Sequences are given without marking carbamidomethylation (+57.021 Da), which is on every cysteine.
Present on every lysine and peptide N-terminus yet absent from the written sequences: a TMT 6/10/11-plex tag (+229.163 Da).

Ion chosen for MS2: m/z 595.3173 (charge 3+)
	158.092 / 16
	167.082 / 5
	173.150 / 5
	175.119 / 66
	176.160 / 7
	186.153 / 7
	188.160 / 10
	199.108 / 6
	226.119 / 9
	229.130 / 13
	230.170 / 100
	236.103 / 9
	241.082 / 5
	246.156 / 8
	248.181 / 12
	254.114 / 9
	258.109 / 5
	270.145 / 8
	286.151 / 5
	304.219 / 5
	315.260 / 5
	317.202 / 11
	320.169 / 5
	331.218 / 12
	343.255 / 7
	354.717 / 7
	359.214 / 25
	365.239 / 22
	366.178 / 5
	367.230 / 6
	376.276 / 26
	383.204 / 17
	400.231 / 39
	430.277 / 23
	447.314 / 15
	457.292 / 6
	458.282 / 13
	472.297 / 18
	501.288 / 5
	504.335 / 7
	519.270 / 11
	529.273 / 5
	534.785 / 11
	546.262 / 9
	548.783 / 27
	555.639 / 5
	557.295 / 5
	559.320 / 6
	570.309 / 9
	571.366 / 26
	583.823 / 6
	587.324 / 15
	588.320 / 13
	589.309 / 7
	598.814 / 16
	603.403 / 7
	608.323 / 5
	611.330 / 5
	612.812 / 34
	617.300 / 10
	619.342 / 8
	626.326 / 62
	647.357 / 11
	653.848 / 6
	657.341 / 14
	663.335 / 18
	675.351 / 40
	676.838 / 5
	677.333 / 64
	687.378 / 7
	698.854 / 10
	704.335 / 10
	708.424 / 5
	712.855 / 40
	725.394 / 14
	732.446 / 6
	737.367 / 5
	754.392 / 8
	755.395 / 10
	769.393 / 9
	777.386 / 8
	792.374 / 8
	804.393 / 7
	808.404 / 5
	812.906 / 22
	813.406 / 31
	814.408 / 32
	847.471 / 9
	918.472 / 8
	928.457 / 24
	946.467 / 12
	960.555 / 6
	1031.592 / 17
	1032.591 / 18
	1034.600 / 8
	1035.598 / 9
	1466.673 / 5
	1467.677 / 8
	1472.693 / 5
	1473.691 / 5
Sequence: SPSSSPSSIVPEPQR (near certain)
Molecular formula: C73[13C]4H127N20[15N]O27; Calculated monoisotopic mass: 1782.9315 Da; Mass error: -0.8 ppm; Explained intensity: 40%; Backbone bonds with an ion: 10 of 14; Protein match: Rho family-interacting cell polarization regulator 1 (Ripor1, Q4FZU8); Residues: 749-763
Fragment ions:
158.092 y1-NH3
175.119 y1
230.170 cleaved tag
286.151 y2-NH3
317.202 b1
383.204 y3-NH3
400.231 y3
501.288 b3
529.273 y4
570.309 b4-H2O
588.320 b4
589.309 precursor-H2O+++
598.814 y11++
626.326 y5
647.357 a5
657.341 b5-H2O
675.351 b5
676.838 y13-H2O++
677.333 y13-NH3++
725.394 y6
754.392 b6-H2O
918.472 a8
928.457 b8-H2O
946.467 b8

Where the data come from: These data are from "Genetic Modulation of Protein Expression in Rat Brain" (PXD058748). The sample analysed here came from Rattus norvegicus. The protein sample was treated with trypsin for digestion. Note that the data were acquired on Orbitrap Fusion with HCD fragmentation.